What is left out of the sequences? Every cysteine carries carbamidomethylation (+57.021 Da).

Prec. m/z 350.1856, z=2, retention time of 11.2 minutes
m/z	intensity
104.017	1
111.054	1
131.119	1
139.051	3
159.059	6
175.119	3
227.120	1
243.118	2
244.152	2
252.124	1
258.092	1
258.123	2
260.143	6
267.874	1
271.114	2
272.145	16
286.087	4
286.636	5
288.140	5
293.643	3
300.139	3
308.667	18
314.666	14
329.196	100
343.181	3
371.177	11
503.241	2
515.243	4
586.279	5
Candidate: none found

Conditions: For digestion, trypsin was used. Frag. method: HCD.